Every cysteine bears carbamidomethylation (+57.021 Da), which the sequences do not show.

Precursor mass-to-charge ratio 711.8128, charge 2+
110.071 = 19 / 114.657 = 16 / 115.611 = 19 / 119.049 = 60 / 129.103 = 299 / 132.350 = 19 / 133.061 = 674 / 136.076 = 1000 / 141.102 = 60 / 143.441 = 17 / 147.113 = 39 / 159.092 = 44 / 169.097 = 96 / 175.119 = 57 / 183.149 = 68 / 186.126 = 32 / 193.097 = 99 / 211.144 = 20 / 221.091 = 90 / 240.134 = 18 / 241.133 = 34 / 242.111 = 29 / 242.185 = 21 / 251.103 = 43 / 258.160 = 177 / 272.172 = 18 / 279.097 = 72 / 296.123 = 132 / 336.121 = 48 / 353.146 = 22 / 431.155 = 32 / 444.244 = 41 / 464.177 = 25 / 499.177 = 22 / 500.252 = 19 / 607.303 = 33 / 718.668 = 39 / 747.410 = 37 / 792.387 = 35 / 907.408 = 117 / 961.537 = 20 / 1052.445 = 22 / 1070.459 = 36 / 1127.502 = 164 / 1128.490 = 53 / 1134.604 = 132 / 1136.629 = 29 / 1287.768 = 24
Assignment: KLSDYGQDYGYN
Confidence: 99%
Bond coverage: 8 of 11; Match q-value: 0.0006; From protein: RRM domain-containing protein (LOC100845610, I1I319); Protein positions: 400-411; Species: Brachypodium distachyon; Observed mass: 1421.611 Da
Assigned peaks:
- immonium Y, 136.076
- y(1), 133.061
- b(10), 1127.502
- y(2), 296.123
- b(8), 907.408
- int(YG-CO), 193.097
- int(YG), 221.091
- y(2)-NH3, 279.097
- y(3)-NH3, 336.121
- b(4), 444.244
- b(9), 1070.459
- b(7), 792.387
- b(5), 607.303
- int(DYGQ), 464.177
- y(4)-NH3, 499.177
- y(3), 353.146
- b(2), 242.185

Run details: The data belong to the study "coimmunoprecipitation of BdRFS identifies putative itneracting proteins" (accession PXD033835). Source organism: Brachypodium distachyon. Experimental condition: material: leaf; health: healthy; extract: co-immunoprecipitation eluate, in-gel trypsin digest. Cleaved with trypsin. The measurements were made on Q Exactive HF. Fragment peaks have been charge-reduced to 1+ wherever their charge could be determined.